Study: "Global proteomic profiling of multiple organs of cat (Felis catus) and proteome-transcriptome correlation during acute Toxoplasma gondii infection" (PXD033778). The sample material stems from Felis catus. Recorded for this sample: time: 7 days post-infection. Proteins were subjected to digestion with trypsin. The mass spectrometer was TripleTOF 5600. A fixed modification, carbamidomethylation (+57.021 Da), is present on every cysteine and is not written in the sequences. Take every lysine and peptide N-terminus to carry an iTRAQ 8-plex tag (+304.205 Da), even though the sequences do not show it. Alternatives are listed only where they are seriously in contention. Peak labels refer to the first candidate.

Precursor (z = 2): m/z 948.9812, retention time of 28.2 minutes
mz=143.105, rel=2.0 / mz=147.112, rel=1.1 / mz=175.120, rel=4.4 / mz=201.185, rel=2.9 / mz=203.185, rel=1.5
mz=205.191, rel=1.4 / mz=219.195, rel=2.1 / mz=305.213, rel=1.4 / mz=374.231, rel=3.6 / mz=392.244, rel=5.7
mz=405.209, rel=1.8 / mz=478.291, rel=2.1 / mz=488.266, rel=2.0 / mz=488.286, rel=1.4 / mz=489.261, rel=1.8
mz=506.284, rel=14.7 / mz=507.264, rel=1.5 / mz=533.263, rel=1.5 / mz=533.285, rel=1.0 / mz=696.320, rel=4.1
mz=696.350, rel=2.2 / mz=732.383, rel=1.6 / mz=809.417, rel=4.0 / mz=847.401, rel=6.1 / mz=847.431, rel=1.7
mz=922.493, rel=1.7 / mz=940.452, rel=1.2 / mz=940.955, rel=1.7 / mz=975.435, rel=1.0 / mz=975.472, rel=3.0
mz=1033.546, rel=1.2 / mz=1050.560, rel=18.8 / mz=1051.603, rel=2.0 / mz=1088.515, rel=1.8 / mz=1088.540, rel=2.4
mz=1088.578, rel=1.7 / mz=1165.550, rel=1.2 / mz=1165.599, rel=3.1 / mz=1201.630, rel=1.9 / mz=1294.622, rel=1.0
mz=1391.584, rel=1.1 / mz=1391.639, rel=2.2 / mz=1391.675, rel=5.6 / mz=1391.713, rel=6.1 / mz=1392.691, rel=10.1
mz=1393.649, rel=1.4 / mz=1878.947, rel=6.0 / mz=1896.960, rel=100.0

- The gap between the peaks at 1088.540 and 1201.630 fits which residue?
  For a gap of 113.090, the match is leucine or isoleucine (L/I), with residue mass 113.084.

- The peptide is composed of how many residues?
  A total of 13 residues.

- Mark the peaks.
  y1 +R: 175.120
y3 +TE: 405.209
y4 +Q: 533.263
y5 +Y: 696.320
y6 +L: 809.417
y7 +I: 922.493
y8 +Q: 1050.560
y9 +D: 1165.599
y10 +E: 1294.622
y11 +P: 1391.675
y11(2+): 696.350
b1 +S: 392.244
b2 +N: 506.284
b4 +PE: 732.383
b5 +D: 847.401
b6 +Q: 975.472
b7 +I: 1088.540
b8 +L: 1201.630
y8-NH3: 1033.546
b2-H2O: 488.286
b2-NH3: 489.261
a2: 478.291
parent-NH3(2+): 940.452
parent: 1896.960
tag ion: 305.213
parent-NH3(2+) M+1: 940.955

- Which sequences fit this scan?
  1) SNPEDQILYQTER (99%)

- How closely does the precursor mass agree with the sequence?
  Error -2.8 ppm vs. calculated m/z 948.9839.